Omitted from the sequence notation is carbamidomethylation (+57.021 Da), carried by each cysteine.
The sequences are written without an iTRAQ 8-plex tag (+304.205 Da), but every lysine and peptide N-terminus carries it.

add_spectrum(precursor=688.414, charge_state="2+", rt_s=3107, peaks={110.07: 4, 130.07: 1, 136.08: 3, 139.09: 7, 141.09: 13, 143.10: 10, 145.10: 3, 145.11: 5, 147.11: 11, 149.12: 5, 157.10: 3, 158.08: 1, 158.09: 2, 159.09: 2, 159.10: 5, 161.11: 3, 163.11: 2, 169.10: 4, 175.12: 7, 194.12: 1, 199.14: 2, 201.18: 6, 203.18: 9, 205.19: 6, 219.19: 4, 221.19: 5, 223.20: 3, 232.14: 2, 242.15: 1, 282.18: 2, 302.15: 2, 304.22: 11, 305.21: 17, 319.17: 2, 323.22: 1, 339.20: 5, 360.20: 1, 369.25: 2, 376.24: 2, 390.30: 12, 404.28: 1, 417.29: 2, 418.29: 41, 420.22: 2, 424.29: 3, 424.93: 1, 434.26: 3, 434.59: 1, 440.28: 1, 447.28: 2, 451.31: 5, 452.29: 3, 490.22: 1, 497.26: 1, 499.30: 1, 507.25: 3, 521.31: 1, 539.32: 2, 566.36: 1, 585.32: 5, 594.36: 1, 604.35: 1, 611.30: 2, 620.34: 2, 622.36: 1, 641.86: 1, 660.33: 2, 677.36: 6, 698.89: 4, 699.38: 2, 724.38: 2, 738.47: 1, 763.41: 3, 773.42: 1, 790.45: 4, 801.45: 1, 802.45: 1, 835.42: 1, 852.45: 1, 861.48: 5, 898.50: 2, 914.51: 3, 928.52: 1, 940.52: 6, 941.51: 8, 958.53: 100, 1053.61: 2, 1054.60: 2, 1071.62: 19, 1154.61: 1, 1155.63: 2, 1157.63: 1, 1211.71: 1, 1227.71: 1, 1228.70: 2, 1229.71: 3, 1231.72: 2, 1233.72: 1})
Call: IPALGLSTSGR (99%)
Intensity explained: 45%
Backbone bonds with an ion: 10 of 10
Observed mass: 1374.813 Da
Cleavage: one end was not made by the enzyme
Residues the ladder does not order: none
Assignments: y1 = 175.12, y2 = 232.14, y3 = 319.17, y4 = 420.22, y5 = 507.25, y6 = 620.34, y7 = 677.36, y8 = 790.45, y9 = 861.48, y10 = 958.53, b1 = 418.29, y1-NH3 = 158.09, y3-NH3 = 302.15, y5-NH3 = 490.22, y7-NH3 = 660.33, y8-NH3 = 773.42, y10-H2O = 940.52, y10-NH3 = 941.51, internal PA = 169.10, internal ALG = 242.15, internal PAL = 282.18, internal PALG = 339.20, internal PALGL = 452.29, internal PALGLS = 539.32

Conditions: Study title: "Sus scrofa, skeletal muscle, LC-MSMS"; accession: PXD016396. Taxonomy: Sus scrofa domesticus. Sample details: run type: fraction series; strain: Duroc x Landrace x Large White crossbred; material: longissimus dorsi skeletal muscle; multiplexed diets: control (1.31% lysine), lysine deficiency (0.83% lysine), lysine rescue, pooled reference; fraction: 14. Cleaved with trypsin. Spectra from Orbitrap Fusion, fragmentation method HCD.